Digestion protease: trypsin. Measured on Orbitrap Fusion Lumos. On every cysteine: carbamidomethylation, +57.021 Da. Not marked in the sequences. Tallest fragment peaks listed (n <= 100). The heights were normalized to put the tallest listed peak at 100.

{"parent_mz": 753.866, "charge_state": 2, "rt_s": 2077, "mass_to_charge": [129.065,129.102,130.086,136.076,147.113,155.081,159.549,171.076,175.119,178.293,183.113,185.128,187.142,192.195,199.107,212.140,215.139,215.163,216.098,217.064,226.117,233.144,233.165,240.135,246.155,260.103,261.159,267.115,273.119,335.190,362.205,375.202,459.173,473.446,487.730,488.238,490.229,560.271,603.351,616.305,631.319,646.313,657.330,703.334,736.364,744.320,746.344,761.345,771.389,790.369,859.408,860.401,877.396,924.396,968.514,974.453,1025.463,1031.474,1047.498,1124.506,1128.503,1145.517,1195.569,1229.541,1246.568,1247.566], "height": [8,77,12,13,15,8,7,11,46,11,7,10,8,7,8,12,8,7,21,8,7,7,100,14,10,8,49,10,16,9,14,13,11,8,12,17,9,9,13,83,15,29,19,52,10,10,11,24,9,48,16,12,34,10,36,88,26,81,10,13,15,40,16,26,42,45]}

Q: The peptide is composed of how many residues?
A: 14 residues long.

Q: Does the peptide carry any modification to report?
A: Modifications to report: none.

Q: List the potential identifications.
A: {"FLTNGPSSSPSQER": "99%"}

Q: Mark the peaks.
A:
mz,ion
155.081,int(GP)
175.119,y1
187.142,int(LT-CO)
215.139,int(LT)
216.098,int(TN)
233.165,a2
261.159,b2
273.119,int(TNG)
362.205,b3
487.730,y9 2+
616.305,y5
703.334,y6
790.369,y7
877.396,y8
974.453,y9
1031.474,y10
1145.517,y11
1229.541,y12-NH3
1246.568,y12
1247.566,y12 iso1